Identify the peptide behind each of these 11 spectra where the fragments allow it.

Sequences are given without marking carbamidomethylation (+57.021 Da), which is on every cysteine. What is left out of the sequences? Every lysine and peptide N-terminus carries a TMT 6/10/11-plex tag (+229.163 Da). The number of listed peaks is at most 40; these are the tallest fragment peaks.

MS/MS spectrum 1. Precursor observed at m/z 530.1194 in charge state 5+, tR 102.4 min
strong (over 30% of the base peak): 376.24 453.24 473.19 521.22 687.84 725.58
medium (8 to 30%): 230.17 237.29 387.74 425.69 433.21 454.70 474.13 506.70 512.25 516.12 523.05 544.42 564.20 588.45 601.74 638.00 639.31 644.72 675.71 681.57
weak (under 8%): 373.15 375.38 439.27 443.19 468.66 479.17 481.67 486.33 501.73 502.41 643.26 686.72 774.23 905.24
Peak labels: 237.29 [y2++] | 376.24 [y1] | 473.19 [y2] | 474.13 [y2 iso1] | 588.45 [b6++] | 638.00 [b7++] | 643.26 [y9++] | 681.57 [b8++]
Candidate: KIDFVNVSSQLLEELPK
Reliability: high, 90%
Molecular formula: C113[13C]12H207N24[15N]3O34 | Precursor mass error: -0.2 ppm | Cleavages seen: 5 of 16 | Protein match: Exocyst complex component 1 (Exoc1, Q6P1Y9) | Taxon: Mus musculus | Measured neutral mass: 2645.561 Da

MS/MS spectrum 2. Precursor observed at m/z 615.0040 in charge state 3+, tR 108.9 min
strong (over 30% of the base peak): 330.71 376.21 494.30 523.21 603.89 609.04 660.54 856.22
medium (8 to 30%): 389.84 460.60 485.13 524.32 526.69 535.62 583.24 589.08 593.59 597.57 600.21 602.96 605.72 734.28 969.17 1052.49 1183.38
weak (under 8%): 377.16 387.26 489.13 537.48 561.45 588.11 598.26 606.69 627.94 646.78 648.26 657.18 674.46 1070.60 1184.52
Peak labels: 330.71 [y3++] | 376.21 [y1] | 485.13 [b6++ or y6-H2O++] | 494.30 [y6++] | 523.21 [y2] | 524.32 [y2 iso1] | 526.69 [b7-H2O++] | 535.62 [b7++] | 583.24 [b8-H2O++] | 609.04 [precursor-H2O+++] | 660.54 [b9++ or y3] | 734.28 [b10++ or y10++] | 856.22 [b5] | 969.17 [b6] | 1052.49 [b7-H2O] | 1070.60 [b7] | 1183.38 [b8] | 1184.52 [b8 iso1]
Candidate: FCFGDITIHFK
Reliability: very high, 99%
Molecular formula: C82[13C]8H133N17[15N]2O20S | Precursor mass error: -0.1 ppm | Cleavages seen: 6 of 10 | Protein match: PDZ domain-containing protein 8 (Pdzd8, B9EJ80) | Taxon: Mus musculus | Measured neutral mass: 1841.990 Da

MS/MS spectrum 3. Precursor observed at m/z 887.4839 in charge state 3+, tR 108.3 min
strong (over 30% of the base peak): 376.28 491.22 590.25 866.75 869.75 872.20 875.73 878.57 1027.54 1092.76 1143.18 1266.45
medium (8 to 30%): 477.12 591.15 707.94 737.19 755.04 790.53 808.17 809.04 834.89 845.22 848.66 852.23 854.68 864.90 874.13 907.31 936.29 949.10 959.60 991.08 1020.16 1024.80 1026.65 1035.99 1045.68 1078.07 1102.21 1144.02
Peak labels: 376.28 [y1] | 590.25 [y3] | 591.15 [y3 iso1] | 790.53 [y5] | 872.20 [b13++] | 874.13 [y14++] | 907.31 [b14++] | 936.29 [b15++] | 1027.54 [b7] | 1035.99 [b17++] | 1092.76 [b18++] | 1143.18 [b19++]
Candidate: SDVGYYICQTLNVAGSIITK
Reliability: high, 90%
Molecular formula: C113[13C]8H196N26[15N]2O36S | Precursor mass error: +0.1 ppm | Cleavages seen: 8 of 19 | Protein match: Roundabout homolog 1 (Robo1, O89026) | Taxon: Mus musculus | Measured neutral mass: 2659.430 Da

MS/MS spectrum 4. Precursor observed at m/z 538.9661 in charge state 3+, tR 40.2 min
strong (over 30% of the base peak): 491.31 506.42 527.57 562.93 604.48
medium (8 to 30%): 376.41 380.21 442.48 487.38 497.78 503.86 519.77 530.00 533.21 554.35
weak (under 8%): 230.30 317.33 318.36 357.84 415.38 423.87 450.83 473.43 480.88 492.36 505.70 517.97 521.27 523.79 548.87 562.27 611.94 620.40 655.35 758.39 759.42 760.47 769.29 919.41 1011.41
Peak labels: 376.41 [y1] | 423.87 [y5++] | 442.48 [b6++] | 473.43 [y2-H2O] | 480.88 [y6++] | 487.38 [b2] | 491.31 [y2] | 492.36 [y2 iso1] | 506.42 [b7++] | 533.21 [precursor-H2O+++] | 562.93 [b8++] | 604.48 [y3] | 655.35 [b4] | 769.29 [b5] | 1011.41 [b7]
Candidate: QEPANNQIDK
Reliability: very high, 99%
Molecular formula: C63[13C]8H117N17[15N]2O23 | Precursor mass error: -0.9 ppm | Cleavages seen: 7 of 9 | Measured neutral mass: 1613.876 Da

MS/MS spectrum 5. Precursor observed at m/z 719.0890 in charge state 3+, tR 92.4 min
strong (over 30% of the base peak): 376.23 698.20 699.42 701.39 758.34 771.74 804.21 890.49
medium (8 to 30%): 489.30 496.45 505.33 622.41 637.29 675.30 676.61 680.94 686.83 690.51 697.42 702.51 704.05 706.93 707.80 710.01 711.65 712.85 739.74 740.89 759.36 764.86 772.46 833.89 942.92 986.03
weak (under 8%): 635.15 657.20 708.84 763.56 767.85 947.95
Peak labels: 376.23 [y1] | 489.30 [y2] | 657.20 [y3-H2O] | 675.30 [y3] | 676.61 [b11++] | 699.42 [y10++] | 758.34 [b5] | 759.36 [b5 iso1] | 763.56 [y11++] | 833.89 [b13++] | 890.49 [b14++]
Candidate: ITSVQPPTGLQEWLK
Reliability: high, 90%
Molecular formula: C94[13C]8H165N21[15N]2O27 | Precursor mass error: -0.1 ppm | Cleavages seen: 6 of 14 | Protein match: F-box/WD repeat-containing protein 7 (Fbxw7, Q8VBV4) | Taxon: Mus musculus | Measured neutral mass: 2154.245 Da

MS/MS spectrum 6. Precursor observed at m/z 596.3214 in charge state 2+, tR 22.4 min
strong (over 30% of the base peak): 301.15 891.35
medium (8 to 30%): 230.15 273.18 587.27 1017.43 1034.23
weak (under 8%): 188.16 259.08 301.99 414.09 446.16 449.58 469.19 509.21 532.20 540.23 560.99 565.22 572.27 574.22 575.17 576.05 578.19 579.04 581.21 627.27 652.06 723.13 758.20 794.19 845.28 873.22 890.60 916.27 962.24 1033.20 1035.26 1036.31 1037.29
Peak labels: 259.08 [y2-NH3] | 273.18 [a1] | 301.15 [b1] | 469.19 [b3] | 540.23 [b4] | 565.22 [y5] | 587.27 [precursor-H2O++] | 627.27 [b5] | 723.13 [y7] | 758.20 [b6] | 845.28 [b7] | 891.35 [y9] | 916.27 [b8] | 1017.43 [b9]
Candidate: APAASMSATR
Reliability: very high, 99%
Molecular formula: C46[13C]4H87N14[15N]O16S | Precursor mass error: +0.2 ppm | Cleavages seen: 8 of 9 | Protein match: Src homology 2 domain-containing transforming protein C3 (Shc3, A0A5F8MPM1) | Taxon: Mus musculus | Measured neutral mass: 1190.628 Da

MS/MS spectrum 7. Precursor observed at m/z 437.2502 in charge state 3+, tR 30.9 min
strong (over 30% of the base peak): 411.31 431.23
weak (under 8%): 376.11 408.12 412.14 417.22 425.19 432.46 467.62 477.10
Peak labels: 408.12 [b7-H2O++] | 417.22 [b7++] | 425.19 [y6++] | 431.23 [precursor-H2O+++]
Candidate: GSSVDSATK
Reliability: high, 90%
Molecular formula: C49[13C]8H98N12[15N]2O20 | Precursor mass error: -0.2 ppm | Cleavages seen: 2 of 8 | Protein match: Ankyrin-2 (Ank2, Q8C8R3) | Taxon: Mus musculus | Measured neutral mass: 1308.729 Da

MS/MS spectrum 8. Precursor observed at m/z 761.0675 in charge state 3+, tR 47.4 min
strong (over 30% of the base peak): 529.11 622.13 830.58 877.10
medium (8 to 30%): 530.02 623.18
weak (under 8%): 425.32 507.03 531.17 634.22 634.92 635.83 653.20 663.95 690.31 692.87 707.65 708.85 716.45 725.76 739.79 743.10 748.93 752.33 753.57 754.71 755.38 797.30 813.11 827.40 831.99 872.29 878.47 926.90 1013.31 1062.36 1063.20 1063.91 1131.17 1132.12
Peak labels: 507.03 [b3] | 529.11 [y5] | 530.02 [y5 iso1] | 622.13 [b4] | 623.18 [b4 iso1] | 830.58 [y18++] | 877.10 [b17++]
Candidate: YGGDARPGPGGGLGPVDVPSAR
Reliability: moderate, 80%
Measured neutral mass: 2280.181 Da

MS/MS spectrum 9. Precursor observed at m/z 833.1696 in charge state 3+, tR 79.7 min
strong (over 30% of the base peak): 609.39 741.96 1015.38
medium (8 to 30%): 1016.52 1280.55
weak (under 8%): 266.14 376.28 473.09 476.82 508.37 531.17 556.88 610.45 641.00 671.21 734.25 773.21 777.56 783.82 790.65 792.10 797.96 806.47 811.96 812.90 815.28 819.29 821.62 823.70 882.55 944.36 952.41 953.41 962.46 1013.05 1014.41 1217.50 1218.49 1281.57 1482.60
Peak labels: 473.09 [y2] | 476.82 [y7++] | 609.39 [y10++] | 641.00 [b12++] | 734.25 [b6] | 741.96 [y13++] | 777.56 [y14++] | 882.55 [y16++] | 944.36 [b8] | 952.41 [y7] | 953.41 [y7 iso1] | 1015.38 [b9] | 1016.52 [b9 iso1] | 1217.50 [y10] | 1218.49 [y10 iso1] | 1280.55 [b12] | 1281.57 [b12 iso1] | 1482.60 [y13]
Candidate: APAPPAPLAPPAPPAPPALTPK
Reliability: high, 90%
Molecular formula: C114[13C]8H195N25[15N]2O28 | Precursor mass error: -0.2 ppm | Cleavages seen: 6 of 21 | Protein match: EH domain-binding protein 1 (Ehbp1, Q69ZW3) | Taxon: Mus musculus | Measured neutral mass: 2496.487 Da

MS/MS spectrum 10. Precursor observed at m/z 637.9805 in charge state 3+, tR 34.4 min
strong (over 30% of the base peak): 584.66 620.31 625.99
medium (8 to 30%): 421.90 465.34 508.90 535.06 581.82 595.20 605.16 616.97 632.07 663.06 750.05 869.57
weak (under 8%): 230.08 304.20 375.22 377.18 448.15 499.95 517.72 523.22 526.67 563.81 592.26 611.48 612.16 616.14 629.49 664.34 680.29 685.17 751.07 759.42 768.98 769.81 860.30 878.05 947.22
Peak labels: 304.20 [y2] | 375.22 [y3] | 465.34 [b7-H2O++] | 508.90 [b8-H2O++] | 526.67 [y9++] | 535.06 [y4] | 581.82 [b9++] | 616.14 [b10-H2O++] | 620.31 [y11++] | 632.07 [precursor-H2O+++] | 663.06 [y5] | 664.34 [y12++] | 680.29 [b11-H2O++] | 750.05 [y6] | 751.07 [y6 iso1] | 869.57 [b14++] | 878.05 [y7]
Candidate: ELLSTSSSQSQCAER
Reliability: very high, 99%
Molecular formula: C73[13C]4H131N22[15N]O31S | Precursor mass error: -0.5 ppm | Cleavages seen: 10 of 14 | Protein match: WD repeat-containing protein 91 (Wdr91, Q7TMQ7) | Taxon: Mus musculus | Measured neutral mass: 1910.920 Da

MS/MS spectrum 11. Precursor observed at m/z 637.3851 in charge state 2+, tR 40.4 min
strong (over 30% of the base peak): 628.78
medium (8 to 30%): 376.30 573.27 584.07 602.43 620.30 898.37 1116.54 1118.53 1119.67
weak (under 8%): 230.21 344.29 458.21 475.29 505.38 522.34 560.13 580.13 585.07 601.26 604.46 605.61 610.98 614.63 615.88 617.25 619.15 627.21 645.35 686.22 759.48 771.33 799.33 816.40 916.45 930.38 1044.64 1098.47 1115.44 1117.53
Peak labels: 344.29 [b1] | 376.30 [y1] | 475.29 [y2] | 601.26 [a4] | 628.78 [precursor-H2O++] | 645.35 [y4] | 686.22 [b5] | 759.48 [y5] | 771.33 [a6] | 816.40 [y6] | 898.37 [b7] | 930.38 [y7]
Candidate: NNGNGLVK
Reliability: very high, 99%
Molecular formula: C49[13C]8H98N14[15N]2O16 | Precursor mass error: +0.1 ppm | Cleavages seen: 7 of 7 | Measured neutral mass: 1272.756 Da

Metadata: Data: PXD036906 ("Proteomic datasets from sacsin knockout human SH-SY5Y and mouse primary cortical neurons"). Sample origin: Mus musculus. The proteins underwent trypsin digestion. For these spectra the fragmentation method was CID. The fragment scans are low resolution (about ±0.5 m/z).